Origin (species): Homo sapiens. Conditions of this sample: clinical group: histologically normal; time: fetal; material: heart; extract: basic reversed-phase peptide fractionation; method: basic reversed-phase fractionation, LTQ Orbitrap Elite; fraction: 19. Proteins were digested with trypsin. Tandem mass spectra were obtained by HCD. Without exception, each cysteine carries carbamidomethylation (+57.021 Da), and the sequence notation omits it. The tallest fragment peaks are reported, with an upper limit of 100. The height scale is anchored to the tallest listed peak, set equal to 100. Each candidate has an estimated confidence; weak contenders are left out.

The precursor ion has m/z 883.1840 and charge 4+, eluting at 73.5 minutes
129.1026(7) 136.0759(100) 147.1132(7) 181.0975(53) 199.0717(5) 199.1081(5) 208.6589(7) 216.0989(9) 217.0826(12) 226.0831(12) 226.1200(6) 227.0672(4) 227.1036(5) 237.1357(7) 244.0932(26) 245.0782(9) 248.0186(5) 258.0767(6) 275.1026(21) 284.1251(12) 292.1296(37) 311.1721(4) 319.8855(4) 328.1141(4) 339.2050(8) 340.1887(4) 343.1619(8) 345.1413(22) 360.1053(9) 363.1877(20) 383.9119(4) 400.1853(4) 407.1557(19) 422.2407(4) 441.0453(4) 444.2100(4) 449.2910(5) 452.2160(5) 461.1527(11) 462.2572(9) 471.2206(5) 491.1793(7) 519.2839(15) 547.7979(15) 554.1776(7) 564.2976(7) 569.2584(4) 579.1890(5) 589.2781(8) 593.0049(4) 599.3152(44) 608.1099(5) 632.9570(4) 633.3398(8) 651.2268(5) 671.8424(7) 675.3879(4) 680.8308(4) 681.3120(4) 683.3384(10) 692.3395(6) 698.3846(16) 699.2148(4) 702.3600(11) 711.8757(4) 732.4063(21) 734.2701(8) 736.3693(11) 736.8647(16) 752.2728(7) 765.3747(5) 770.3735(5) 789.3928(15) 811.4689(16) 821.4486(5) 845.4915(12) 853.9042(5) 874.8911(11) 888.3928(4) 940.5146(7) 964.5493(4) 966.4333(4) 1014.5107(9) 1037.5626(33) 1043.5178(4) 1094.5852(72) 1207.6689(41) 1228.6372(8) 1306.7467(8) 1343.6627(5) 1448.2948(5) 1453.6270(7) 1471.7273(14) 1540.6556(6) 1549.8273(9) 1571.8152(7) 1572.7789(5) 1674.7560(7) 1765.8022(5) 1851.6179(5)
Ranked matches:
1. YQDEDTPPQEHISPQITNEVIGPELVHVSEK via the M+1 peak	90%
PTMs: none
Monoisotopic mass: 3527.7056 Da
Backbone bonds with an ion: 18 of 30
Species: Homo sapiens
Order not fixed by the main ion series: Y1-Q2, E4-D5, P7-I12, P14-T17, N18-E19, S29-E30
Peak labels: y1-H2O = 129.1026, immonium Y = 136.0759, y1 = 147.1132, internal-TP-H2O = 181.0975, internal-DT-H2O = 199.0717, internal-TP = 199.1081, internal-TN = 216.0989, internal-DT = 217.0826, internal-PQ = 226.1200, internal-DE-H2O = 227.0672, internal-PE = 227.1036, internal-VH = 237.1357, internal-QD = 244.0932, internal-DE = 245.0782, b2-NH3 = 275.1026, internal-GPE = 284.1251, b2 = 292.1296, internal-PQI = 339.2050, internal-PEL = 340.1887, internal-NEV = 343.1619, internal-TNE = 345.1413, internal-DED = 360.1053, y3 = 363.1877, b3 = 407.1557, internal-TNEV = 444.2100, internal-LVHV = 449.2910, internal-PPQE = 452.2160, internal-DEDT = 461.1527, y4 = 462.2572, y9 2+ = 519.2839, y10 2+ = 547.7979, internal-PPQEH = 589.2781, y5 = 599.3152, b5 = 651.2268, internal-PELVHV = 675.3879, internal-PQITNE = 683.3384, internal-PQEHIS = 692.3395, y6 = 698.3846, internal-PPQEHI = 702.3600, b6-H2O = 734.2701, b6 = 752.2728, y7 = 811.4689, y8 = 940.5146, y9 = 1037.5626, y10 = 1094.5852, y11 = 1207.6689, y12 = 1306.7467, b12 = 1453.6270, b13 = 1540.6556, y14 = 1549.8273